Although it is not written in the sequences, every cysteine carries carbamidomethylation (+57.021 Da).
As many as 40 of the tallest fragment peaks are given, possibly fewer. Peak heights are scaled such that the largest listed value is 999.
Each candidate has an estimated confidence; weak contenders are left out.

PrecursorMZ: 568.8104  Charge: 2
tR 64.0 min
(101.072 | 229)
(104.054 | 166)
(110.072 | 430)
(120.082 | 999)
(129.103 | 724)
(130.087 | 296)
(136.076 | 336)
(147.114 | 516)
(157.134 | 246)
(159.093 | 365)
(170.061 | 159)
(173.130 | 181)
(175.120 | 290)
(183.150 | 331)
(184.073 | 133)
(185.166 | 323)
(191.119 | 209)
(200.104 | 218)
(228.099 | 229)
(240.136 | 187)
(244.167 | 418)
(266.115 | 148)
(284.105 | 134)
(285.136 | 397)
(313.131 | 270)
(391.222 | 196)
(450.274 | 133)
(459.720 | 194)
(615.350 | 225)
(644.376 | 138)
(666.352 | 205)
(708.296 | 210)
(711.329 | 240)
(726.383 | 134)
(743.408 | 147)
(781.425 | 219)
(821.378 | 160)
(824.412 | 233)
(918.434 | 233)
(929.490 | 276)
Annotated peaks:
y1 147.11
y6 666.35
y1-H2O 129.10
y1-NH3 130.09
imm M 104.05
imm F 120.08
ID: KLNDGIAFMK 0.60
Observed mass: 1135.606 Da

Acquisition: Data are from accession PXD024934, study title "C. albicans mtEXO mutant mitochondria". The sample was taken from Candida albicans. The sample: material: isolated mitochondria; extract: FASP trypsin digest. Proteins were cut into peptides with trypsin. MS instrument: LTQ Orbitrap Elite | fragmentation: HCD.